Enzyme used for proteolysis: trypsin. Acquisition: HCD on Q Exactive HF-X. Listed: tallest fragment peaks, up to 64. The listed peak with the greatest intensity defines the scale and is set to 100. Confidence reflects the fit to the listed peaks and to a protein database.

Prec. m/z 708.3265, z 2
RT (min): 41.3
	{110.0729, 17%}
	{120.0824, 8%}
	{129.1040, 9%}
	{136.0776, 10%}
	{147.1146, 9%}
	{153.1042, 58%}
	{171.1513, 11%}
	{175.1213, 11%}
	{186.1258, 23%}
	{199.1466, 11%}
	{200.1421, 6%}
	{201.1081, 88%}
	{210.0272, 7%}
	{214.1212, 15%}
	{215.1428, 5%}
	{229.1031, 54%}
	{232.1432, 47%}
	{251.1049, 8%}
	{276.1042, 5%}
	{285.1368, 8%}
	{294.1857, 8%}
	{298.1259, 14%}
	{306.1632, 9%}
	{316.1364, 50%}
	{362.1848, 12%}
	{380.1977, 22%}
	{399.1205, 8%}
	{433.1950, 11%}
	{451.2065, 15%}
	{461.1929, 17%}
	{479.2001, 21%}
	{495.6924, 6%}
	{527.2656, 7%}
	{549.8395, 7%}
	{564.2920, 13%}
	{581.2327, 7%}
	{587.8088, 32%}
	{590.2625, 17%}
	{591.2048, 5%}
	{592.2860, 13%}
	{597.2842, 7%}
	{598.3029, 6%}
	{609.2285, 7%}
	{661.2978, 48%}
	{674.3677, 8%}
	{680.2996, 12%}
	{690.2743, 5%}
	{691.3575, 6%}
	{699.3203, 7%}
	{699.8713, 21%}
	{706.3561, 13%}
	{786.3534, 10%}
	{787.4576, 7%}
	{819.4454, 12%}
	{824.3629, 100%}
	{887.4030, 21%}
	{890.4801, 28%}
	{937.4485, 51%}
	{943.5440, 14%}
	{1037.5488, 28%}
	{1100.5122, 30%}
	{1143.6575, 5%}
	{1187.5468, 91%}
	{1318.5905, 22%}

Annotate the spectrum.
175.12 y1 +R; 232.14 y2 +G; 590.26 y5 +END; 661.30 y6 +A; 824.36 y7 +Y; 937.45 y8 +L; 1100.51 y9 +Y; 1187.55 y10 +S; 1318.59 y11 +M; 229.10 b2 +PM; 316.14 b3 +S; 479.20 b4 +Y; 592.29 b5 +L; 298.13 b3-H2O; 461.19 b4-H2O; 201.11 a2; 451.21 a4; 564.29 a5; 699.32 precursor-H2O++; 251.10 internal-SY; 136.08 Y immonium

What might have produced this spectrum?
- PMSYLYAENDGR (high)

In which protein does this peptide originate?
Elongation factor P (efp, A0AB35G1P6, Leuconostoc gelidum), residues 70 to 81; it is shared, with other genes numbering 1.

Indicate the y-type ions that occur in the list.
y1, y2, y5, y6, y7, y8, y9, y10 and y11.

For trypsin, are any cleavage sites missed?
No site was missed.